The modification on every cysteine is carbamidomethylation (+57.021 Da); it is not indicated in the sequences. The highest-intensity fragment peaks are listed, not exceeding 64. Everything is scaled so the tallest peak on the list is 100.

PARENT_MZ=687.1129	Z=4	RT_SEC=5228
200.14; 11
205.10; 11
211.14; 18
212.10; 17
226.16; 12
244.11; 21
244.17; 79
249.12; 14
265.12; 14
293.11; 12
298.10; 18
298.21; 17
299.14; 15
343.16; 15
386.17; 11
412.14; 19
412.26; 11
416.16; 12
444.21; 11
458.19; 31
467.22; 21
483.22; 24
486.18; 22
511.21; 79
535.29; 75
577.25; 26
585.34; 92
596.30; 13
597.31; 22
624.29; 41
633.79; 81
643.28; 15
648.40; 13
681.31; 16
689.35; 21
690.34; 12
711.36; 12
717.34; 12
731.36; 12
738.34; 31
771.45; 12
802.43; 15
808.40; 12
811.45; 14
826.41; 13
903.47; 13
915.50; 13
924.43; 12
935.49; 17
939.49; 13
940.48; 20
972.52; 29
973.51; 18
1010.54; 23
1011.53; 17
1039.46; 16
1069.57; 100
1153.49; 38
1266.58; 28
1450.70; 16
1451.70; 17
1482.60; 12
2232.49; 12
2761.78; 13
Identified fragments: 244.17 -> y2 | 585.34 -> y5 | 771.45 -> y7 | 915.50 -> y9 | 972.52 -> y10 | 1069.57 -> y11 | 535.29 -> y11++ | 298.10 -> b2 | 412.14 -> b4 | 511.21 -> b5 | 624.29 -> b6 | 681.31 -> b7 | 738.34 -> b8 | 924.43 -> b9 | 1039.46 -> b10 | 1153.49 -> b11 | 577.25 -> b11++ | 1266.58 -> b12 | 633.79 -> b12++ | 690.34 -> b13++ | 1450.70 -> b14 | 226.16 -> y2-H2O | 717.34 -> b14-NH3++ | 935.49 -> b19-H2O++ | 483.22 -> a5 | 596.30 -> a6 | 211.14 -> int IP | 212.10 -> int PGG | 244.11 -> int GW | 298.21 -> int LLA | 299.14 -> int PGGS | 343.16 -> int DNL | 386.17 -> int PGGSS | 412.26 -> int NLLA | 416.16 -> int WDN | 1451.70 -> b14 isotope
Possible peptides: {"HCGGVIGGWDNLLAIIPGGSSVPLMPK": "99%"}
Modified residues: only the fixed ones | Elemental formula: C123H197N33O34S2 | Calculated monoisotopic mass: 2744.4142 Da | Cleavages seen: 18 of 26 | Measured neutral mass: 2744.422 Da | Order not fixed by the main ion series: H1-C2, G19-S20, S21-V22, P23-M25, P26-K27

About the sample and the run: Peptides were generated by digestion with trypsin. The fragmentation method was HCD.